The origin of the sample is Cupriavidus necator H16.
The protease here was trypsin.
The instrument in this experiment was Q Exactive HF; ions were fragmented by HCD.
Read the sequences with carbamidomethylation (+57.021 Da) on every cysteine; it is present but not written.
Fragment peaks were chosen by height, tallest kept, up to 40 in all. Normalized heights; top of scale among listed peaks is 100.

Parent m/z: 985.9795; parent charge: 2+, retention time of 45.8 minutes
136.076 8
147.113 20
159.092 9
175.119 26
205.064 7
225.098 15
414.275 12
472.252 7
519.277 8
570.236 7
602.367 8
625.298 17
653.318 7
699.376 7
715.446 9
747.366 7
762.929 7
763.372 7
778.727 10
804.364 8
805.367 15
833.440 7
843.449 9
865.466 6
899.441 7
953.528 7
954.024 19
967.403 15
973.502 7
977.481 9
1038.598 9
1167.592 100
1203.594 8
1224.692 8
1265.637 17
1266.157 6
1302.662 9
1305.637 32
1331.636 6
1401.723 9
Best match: HSMDVVVDEEN(deam)LAVSIGR
Estimated probability: 85%
Alternative assignments: nothing close
PTMs: deamidation on N11 | Formula: C82H135N23O31S | Theoretical neutral mass: 1969.9415 Da | Mass error: +1.5 ppm | Explained intensity: 23% | Bond coverage: 7 of 17 | Neutral mass: 1969.944 Da | Stretches of unproven order: H1-S2, M3-V5, D8-N11, A13-G17
Interpreted peaks:
175.119  y1
225.098  b2
805.367  b15-NH3^2
715.446  y7
977.481  precursor-NH3^2
1302.662  y12
1401.723  y13
1203.594  y11
602.367  y6
570.236  b5